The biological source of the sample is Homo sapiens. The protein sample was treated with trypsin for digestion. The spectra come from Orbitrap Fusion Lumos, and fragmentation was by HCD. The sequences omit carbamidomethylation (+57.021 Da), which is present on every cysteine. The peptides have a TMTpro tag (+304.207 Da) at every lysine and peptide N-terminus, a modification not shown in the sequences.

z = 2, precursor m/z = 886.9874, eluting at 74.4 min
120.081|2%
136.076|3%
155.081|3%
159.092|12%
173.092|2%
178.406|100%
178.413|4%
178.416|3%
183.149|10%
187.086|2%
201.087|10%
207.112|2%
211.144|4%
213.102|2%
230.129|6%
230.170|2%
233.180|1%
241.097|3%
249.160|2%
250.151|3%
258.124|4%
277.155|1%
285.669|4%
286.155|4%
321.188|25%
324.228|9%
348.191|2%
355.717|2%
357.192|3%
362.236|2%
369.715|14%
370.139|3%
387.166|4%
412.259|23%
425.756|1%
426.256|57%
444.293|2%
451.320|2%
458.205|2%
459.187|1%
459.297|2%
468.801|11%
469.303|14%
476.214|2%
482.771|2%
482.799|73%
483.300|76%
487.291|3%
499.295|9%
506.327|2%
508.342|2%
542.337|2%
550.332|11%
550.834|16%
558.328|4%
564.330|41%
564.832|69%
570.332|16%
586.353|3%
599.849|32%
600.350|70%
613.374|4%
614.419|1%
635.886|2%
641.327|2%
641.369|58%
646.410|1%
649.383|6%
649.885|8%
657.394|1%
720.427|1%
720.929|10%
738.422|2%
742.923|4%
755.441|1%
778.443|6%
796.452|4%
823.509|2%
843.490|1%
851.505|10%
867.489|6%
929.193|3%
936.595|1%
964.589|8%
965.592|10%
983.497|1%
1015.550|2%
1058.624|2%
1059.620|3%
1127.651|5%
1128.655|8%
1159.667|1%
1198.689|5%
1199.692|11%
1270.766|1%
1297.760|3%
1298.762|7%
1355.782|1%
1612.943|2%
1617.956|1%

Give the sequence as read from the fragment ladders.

Since the precursor at m/z 886.9874 has charge 2+, its neutral mass is 1771.960 Da.

For the b series, read from the N-terminus and start from a proton (1.007):
b1 362.236: +361.229 = G with the terminal +304.21
b2 499.295: +137.059 = H
b3 570.332: +71.037 = A
b4 641.369: +71.037 = A
b5 738.422: +97.053 = P
b6 851.505: +113.083 = L/I
b7 964.589: +113.084 = L/I
b8 1127.651: +163.062 = Y
b9 1198.689: +71.038 = A
b10 1297.760: +99.071 = V
Delta mass, final b ion to full peptide (MH+ minus water): 457.20 = a stretch of undetermined residues

Partial sequence: GHAAPLLYAV{457.20}. L = Leu or Ile.

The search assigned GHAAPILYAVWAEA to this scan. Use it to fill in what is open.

457.20: WAEA, 457.196 by calculation
Peptide mass: 1771.958 Da (calculated).

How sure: near certain
Assignments:
* 483.300 = b7(2+) iso1
* 482.799 = b7(2+)
* 641.369 = b4
* 564.330 = b8(2+)
* 599.849 = b9(2+)
* 570.332 = b3
* 159.092 = Imm-W
* 965.592 = b7 iso1
* 851.505 = b6
* 201.087 = y2-H2O
* 499.295 = b2
* 324.228 = internal PIL
* 964.589 = b7
* 649.885 = b10(2+) iso1
* 649.383 = b10(2+)
* 1198.689 = b9
* 1127.651 = b8
* 558.328 = internal PILYA
* 613.374 = a4
* 387.166 = internal WAE
* 487.291 = internal PILY
* 357.192 = internal AVW
* 136.076 = Imm-Y
* 1297.760 = b10
* 362.236 = b1
* 542.337 = a3
* 823.509 = a6
* 476.214 = y4
* 348.191 = internal LYA
* 458.205 = y4-H2O
* 738.422 = b5
* 657.394 = internal PILYAV
* 936.595 = a7